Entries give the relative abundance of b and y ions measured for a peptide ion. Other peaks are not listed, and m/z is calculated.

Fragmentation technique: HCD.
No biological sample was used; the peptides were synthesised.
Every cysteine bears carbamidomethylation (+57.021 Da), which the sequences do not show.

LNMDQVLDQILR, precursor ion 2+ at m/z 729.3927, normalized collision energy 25
175.1190 = 21 y1
228.1343 = 70 b2
288.2030 = 20 y2
359.1747 = 12 b3
401.2871 = 11 y3
474.2017 = 23 b4
492.7955 = 2 y8^2+
529.3456 = 19 y4
550.3090 = 1 y9^2+
602.2603 = 14 b5
615.8292 = 15 y10^2+
644.3726 = 51 y5
672.8506 = 9 y11^2+
701.3287 = 23 b6
757.4567 = 100 y6
814.4128 = 7 b7
856.5251 = 47 y7
929.4397 = 4 b8
984.5837 = 29 y8
1057.4983 = 4 b9
1099.6106 = 47 y9
1170.5823 = 6 b10
1230.6511 = 40 y10
1283.6664 = 3 b11
1344.6940 = 3 y11

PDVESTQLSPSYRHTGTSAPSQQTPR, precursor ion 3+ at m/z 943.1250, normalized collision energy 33
213.0870 = 100 b2
272.1717 = 8 y2
312.1554 = 42 b3
441.1980 = 27 b4
528.2300 = 8 b5
757.3363 = 7 b7
813.4213 = 18 y7
884.4584 = 4 y8
935.9614 = 42 y17^2+
957.4524 = 6 b9
971.4905 = 17 y9
979.4774 = 43 y18^2+
1036.0194 = 25 y19^2+
1072.5382 = 5 y10
1100.0487 = 10 y20^2+
1129.5596 = 12 y11
1150.5725 = 18 y21^2+
1194.0885 = 27 y22^2+
1230.6073 = 9 y12
1258.6099 = 8 y23^2+
1365.6575 = 5 y25^2+
1367.6663 = 8 y13
1943.9093 = 4 b18

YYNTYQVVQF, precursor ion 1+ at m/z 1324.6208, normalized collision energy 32
327.1339 = 100 b2
441.1768 = 74 b3
542.2245 = 77 b4
705.2878 = 26 b5
833.3464 = 32 b6

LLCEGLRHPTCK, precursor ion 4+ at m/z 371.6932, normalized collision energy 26
147.1128 = 12 y1
227.1754 = 5 b2
253.1256 = 31 y4^2+
307.1435 = 7 y2
366.5222 = 9 y9^3+
408.1911 = 10 y3
419.8658 = 96 y10^3+
457.5604 = 100 y11^3+
484.7584 = 29 y8^2+
490.2607 = 4 b8^2+
505.2439 = 13 y4
549.2797 = 39 y9^2+
629.2950 = 59 y10^2+
842.4553 = 3 b7

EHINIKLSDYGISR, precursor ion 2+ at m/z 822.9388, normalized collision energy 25
175.1190 = 8 y1
267.1088 = 60 b2
380.1928 = 56 b3
494.2358 = 25 b4
595.3198 = 95 y5
607.3142 = 59 b10^2+
607.3198 = 59 b5
689.8881 = 50 y12^2+
735.4148 = 8 b6
758.4175 = 69 y13^2+
797.3788 = 39 y7
848.4988 = 13 b7
910.4629 = 58 y8
1038.5579 = 100 y9
1050.5579 = 57 b9
1151.6418 = 13 y10
1265.6848 = 59 y11
1378.7689 = 26 y12

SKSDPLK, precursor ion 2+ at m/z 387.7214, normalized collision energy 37
147.1128 = 64 y1
209.6003 = 2 b4^2+
216.1343 = 24 b2
260.1969 = 32 y2
303.1663 = 6 b3
344.2054 = 1 y6^2+
357.2496 = 100 y3
418.1932 = 32 b4
472.2766 = 4 y4
515.2460 = 6 b5
559.3086 = 26 y5
628.3301 = 1 b6
687.4036 = 1 y6

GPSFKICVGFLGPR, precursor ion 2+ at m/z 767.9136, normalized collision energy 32
155.0815 = 15 b2
175.1190 = 7 y1
242.1135 = 29 b3
272.1717 = 4 y2
329.1932 = 11 y3
389.1819 = 12 b4
442.2773 = 5 y4
517.2769 = 14 b5
573.8262 = 16 y10^2+
589.3456 = 5 y5
630.3610 = 22 b6
646.3671 = 31 y6
647.3605 = 17 y11^2+
690.8765 = 2 y12^2+
739.4028 = 6 y13^2+
745.4355 = 22 y7
790.3916 = 4 b7
889.4600 = 5 b8
905.4662 = 96 y8
946.4815 = 1 b9
1018.5502 = 100 y9
1093.5499 = 2 b10
1146.6453 = 34 y10
1206.6340 = 2 b11
1263.6554 = 1 b12
1293.7136 = 8 y11
1380.7456 = 14 y12

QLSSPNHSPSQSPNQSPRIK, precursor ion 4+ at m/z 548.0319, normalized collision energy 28
147.1128 = 5 y1
242.1499 = 10 b2
257.1790 = 1 y4^2+
260.1969 = 1 y2
300.6950 = 2 y5^2+
313.8505 = 2 y8^3+
329.1819 = 1 b3
342.8612 = 1 y9^3+
364.7243 = 3 y6^2+
416.2980 = 1 y3
426.2039 = 2 b8^2+
446.9090 = 14 y12^3+
470.2722 = 55 y8^2+
475.9197 = 4 y13^3+
513.3508 = 33 y4
513.7881 = 24 y9^2+
521.6060 = 11 y14^3+
559.6203 = 4 y15^3+
577.8174 = 9 y10^2+
591.9712 = 100 y16^3+
600.3828 = 32 y5
620.9819 = 27 y17^3+
621.3335 = 35 y11^2+
625.7916 = 1 b12^2+
627.3097 = 2 b6
643.9769 = 18 b18^3+
649.9926 = 75 y18^3+
669.8599 = 98 y12^2+
681.6716 = 2 b19^3+
687.6873 = 8 y19^3+
713.3759 = 31 y13^2+
728.4413 = 20 y6
781.9053 = 10 y14^2+
838.9268 = 1 y15^2+
842.4843 = 8 y7
887.4532 = 6 y16^2+
939.5370 = 24 y8
1026.5691 = 5 y9

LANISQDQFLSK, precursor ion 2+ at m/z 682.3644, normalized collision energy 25
147.1128 = 3 y1
185.1284 = 11 b2
234.1448 = 13 y2
299.1714 = 40 b3
347.2289 = 6 y3
412.2554 = 12 b4
476.7404 = 1 y8^2+
494.2973 = 5 y4
499.2875 = 3 b5
533.2824 = 2 y9^2+
590.3038 = 9 y10^2+
622.3559 = 5 y5
625.8224 = 3 y11^2+
627.3461 = 2 b6
737.3828 = 11 y6
742.3730 = 1 b7
865.4414 = 16 y7
870.4316 = 1 b8
952.4734 = 100 y8
1017.5000 = 2 b9
1065.5575 = 17 y9
1130.5841 = 3 b10
1179.6005 = 16 y10
1217.6161 = 1 b11
1250.6376 = 4 y11

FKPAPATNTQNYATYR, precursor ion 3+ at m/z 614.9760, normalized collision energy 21
175.1190 = 14 y1
276.1707 = 73 b2
338.1823 = 9 y2
357.2027 = 7 b7^2+
394.1903 = 10 y6^2+
414.2242 = 9 b8^2+
439.2299 = 20 y3
444.2605 = 14 b4
458.2196 = 18 y7^2+
464.7480 = 24 b9^2+
508.7434 = 20 y8^2+
510.2671 = 73 y4
528.7773 = 36 b10^2+
565.7649 = 13 y9^2+
585.7988 = 27 b11^2+
616.2888 = 12 y10^2+
667.3304 = 18 b12^2+
673.3304 = 47 y5
700.3337 = 48 y12^2+
784.3786 = 92 y14^2+
787.3734 = 100 y6
827.4410 = 21 b8
915.4319 = 27 y7
1016.4796 = 15 y8
1056.5472 = 10 b10

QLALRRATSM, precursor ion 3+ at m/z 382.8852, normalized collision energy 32
150.0583 = 74 y1
237.0903 = 25 y2
417.7343 = 8 y7^2+
453.2529 = 100 y8^2+
455.7827 = 10 b8^2+
499.2987 = 31 b9^2+
509.7950 = 53 y9^2+

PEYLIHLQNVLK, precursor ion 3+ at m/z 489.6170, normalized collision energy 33
147.1128 = 89 y1
227.1026 = 74 b2
260.1969 = 38 y2
357.7291 = 2 y6^2+
359.2653 = 5 y3
377.2001 = 34 b6^2+
390.1660 = 35 b3
426.2585 = 63 y7^2+
433.7422 = 6 b7^2+
473.3082 = 14 y4
482.8005 = 26 y8^2+
497.7715 = 34 b8^2+
503.2500 = 42 b4
539.3426 = 17 y9^2+
554.7929 = 100 b9^2+
601.3668 = 31 y5
604.3271 = 16 b10^2+
616.3341 = 19 b5
620.8743 = 49 y10^2+
685.3956 = 35 y11^2+
714.4509 = 51 y6
753.3930 = 11 b6
851.5098 = 48 y7
866.4771 = 7 b7
964.5938 = 18 y8
994.5356 = 8 b8
1077.6779 = 5 y9
1108.5786 = 12 b9
1207.6470 = 4 b10

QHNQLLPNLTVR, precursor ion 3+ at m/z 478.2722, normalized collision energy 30
175.1190 = 4 y1
254.6168 = 5 b4^2+
266.1248 = 2 b2
274.1874 = 2 y2
311.1588 = 5 b5^2+
350.2110 = 27 y6^2+
367.7008 = 1 b6^2+
375.2350 = 7 y3
380.1677 = 5 b3
406.7531 = 1 y7^2+
488.3191 = 10 y4
508.2263 = 20 b4
602.3621 = 18 y5
621.3104 = 26 b5
699.4148 = 100 y6
734.3944 = 9 b6
812.4988 = 3 y7

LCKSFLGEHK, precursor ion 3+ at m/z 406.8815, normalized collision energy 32
142.5895 = 1 y2^2+
147.1128 = 19 y1
207.1108 = 8 y3^2+
235.6215 = 3 y4^2+
274.1220 = 18 b2
284.1717 = 73 y2
292.1635 = 5 y5^2+
318.6623 = 1 b5^2+
365.6978 = 1 y6^2+
402.2169 = 3 b3
409.2138 = 9 y7^2+
413.2143 = 7 y3
470.2358 = 100 y4
473.2613 = 12 y8^2+
489.2490 = 13 b4
536.7659 = 1 b9^2+
553.2766 = 28 y9^2+
583.3198 = 39 y5
636.3174 = 13 b5
730.3882 = 20 y6
817.4203 = 68 y7
945.5153 = 2 y8